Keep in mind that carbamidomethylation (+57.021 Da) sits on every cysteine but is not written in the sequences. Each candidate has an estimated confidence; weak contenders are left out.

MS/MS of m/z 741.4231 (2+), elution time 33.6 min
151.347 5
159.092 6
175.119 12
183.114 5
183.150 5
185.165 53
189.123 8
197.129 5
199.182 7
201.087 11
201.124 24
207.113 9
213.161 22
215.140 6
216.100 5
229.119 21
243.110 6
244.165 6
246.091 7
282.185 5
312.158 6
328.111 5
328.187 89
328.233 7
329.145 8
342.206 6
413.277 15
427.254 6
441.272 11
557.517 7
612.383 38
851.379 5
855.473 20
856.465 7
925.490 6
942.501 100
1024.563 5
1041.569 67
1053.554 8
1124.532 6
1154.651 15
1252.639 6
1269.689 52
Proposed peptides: {"VIDIVSNEPNLLR": "very high, 99%"}
Mods: none
Formula: C65H112N18O21
Theoretical neutral mass: 1480.8249 Da
Precursor error: +4.5 ppm
Intensity explained: 75%
Cleavages seen: 7 of 12
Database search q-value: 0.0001
Precursor neutral mass: 1480.832 Da
Order not shown by the fragments: V1-I2, N7-E8, P9-L12
Peak annotations: 175.119 y1, 612.383 y5, 855.473 y7, 942.501 y8, 1041.569 y9, 1154.651 y10, 1269.689 y11, 213.161 b2, 328.187 b3, 441.272 b4, 185.165 a2, 413.277 a4, 201.124 int ID-28, 229.119 int ID

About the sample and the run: Sample details: organism: Plasmodium falciparum; strain: NF54; extract: streptavidin pull-down of biotinylated proteins; method: nanoLC-MS/MS Orbitrap Exploris 480 DDA positive mode. The peptides come from proteins digested with trypsin. Fragmentation type: HCD.